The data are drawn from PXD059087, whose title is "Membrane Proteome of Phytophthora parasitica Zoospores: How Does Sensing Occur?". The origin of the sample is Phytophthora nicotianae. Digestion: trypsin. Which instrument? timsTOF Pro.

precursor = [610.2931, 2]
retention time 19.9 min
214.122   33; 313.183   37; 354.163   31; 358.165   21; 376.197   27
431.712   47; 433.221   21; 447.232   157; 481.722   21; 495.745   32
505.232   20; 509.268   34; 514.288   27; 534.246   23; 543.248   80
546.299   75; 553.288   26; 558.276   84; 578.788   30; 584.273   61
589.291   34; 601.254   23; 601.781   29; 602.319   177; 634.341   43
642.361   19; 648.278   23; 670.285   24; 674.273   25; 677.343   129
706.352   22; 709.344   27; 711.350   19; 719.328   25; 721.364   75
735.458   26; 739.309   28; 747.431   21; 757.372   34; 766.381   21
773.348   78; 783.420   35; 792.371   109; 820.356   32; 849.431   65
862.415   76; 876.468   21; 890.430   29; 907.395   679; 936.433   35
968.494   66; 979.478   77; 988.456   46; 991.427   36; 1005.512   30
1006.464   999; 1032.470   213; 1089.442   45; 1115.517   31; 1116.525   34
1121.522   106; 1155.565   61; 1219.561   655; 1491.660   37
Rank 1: NVVDDMVASNR
Confidence in the match: near certain
Modified residues: none
Chemical formula: C48H82N16O19S
Calculated mass: 1218.5663 Da
Precursor error: +4.4 ppm
Explained intensity: 47%
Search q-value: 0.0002
Observed mass: 1218.572 Da
Fragment ions:
m/z 1006.464: y_9
m/z 907.395: y_8
m/z 447.232: y_4
m/z 677.343: y_6
m/z 792.371: y_7
m/z 543.248: b_5
m/z 773.348: b_7
m/z 546.299: y_5
m/z 988.456: y_9-H2O
m/z 313.183: b_3
m/z 214.122: b_2
m/z 601.781: p-NH3++
m/z 376.197: y_3
m/z 674.273: b_6